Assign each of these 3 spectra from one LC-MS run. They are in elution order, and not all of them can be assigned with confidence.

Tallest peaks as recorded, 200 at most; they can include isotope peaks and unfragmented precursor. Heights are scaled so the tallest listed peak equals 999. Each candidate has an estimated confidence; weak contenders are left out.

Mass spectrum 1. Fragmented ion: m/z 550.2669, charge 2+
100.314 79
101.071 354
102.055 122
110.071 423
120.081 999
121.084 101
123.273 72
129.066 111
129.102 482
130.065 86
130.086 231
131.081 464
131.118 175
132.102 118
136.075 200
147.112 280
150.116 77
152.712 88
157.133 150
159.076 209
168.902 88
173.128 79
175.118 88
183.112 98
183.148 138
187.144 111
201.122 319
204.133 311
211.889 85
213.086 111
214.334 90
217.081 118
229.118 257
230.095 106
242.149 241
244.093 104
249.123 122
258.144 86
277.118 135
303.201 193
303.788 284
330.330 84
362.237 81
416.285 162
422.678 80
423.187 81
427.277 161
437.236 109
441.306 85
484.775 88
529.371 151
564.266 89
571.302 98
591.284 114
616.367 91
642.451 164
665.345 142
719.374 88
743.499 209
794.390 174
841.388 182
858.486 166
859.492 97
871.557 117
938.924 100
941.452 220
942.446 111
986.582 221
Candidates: unassigned
Several fragments fit a peptide of similar m/z: IDQTLLLVGK (2+), giving y1 147.112, y2 204.133, b2 229.118, y3 303.201, y4 416.285, y5 529.371, y6 642.451, y7 743.499, y8 871.557, y9 986.582

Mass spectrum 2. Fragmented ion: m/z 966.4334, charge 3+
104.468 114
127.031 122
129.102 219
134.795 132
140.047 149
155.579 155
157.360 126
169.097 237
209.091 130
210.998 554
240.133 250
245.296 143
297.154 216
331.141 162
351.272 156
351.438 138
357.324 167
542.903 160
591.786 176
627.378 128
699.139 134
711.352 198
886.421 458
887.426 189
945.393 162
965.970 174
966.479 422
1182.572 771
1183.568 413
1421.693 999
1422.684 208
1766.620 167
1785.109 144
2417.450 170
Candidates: no confident match

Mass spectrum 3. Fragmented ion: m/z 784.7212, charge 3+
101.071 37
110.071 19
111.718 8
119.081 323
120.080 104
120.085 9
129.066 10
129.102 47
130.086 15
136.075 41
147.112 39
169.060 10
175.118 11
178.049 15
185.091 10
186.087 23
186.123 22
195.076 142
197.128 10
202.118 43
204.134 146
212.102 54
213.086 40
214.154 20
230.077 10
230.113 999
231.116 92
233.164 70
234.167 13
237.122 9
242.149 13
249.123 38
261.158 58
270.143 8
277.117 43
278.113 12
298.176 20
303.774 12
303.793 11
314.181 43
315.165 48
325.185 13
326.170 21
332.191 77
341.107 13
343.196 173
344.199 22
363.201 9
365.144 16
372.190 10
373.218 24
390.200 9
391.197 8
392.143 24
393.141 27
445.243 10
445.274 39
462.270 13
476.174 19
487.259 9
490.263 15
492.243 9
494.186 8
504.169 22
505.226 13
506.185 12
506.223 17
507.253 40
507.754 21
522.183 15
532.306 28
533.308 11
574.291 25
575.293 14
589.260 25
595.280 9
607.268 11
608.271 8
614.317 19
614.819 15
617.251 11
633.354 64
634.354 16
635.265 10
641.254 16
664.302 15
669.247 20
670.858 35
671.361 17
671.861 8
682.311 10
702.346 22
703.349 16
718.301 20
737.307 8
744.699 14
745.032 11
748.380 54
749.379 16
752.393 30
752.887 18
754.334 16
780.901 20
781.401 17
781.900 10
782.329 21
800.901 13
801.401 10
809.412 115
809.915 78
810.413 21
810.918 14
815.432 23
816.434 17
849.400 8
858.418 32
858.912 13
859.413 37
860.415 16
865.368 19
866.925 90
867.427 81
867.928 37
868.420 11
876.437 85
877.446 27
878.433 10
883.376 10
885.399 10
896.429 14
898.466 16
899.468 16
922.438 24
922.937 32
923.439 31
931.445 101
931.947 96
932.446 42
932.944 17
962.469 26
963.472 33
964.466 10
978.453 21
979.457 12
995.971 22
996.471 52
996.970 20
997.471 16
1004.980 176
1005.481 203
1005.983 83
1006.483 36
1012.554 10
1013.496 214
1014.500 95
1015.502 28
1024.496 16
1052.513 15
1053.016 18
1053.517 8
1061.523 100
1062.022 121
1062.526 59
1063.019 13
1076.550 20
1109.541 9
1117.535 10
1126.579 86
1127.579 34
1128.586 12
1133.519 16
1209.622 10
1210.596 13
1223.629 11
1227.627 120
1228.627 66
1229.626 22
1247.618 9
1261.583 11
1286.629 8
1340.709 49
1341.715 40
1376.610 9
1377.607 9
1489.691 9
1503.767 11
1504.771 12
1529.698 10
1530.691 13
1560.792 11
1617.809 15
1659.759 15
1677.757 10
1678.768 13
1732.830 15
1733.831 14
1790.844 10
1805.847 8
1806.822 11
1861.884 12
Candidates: unidentified

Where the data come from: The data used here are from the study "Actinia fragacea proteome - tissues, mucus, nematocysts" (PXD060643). The sample derives from Actinia fragacea. Recorded for this sample: extract: SDT buffer protein extract, trypsin digest. Peptides were generated by digestion with trypsin. Setup: Q Exactive HF, HCD.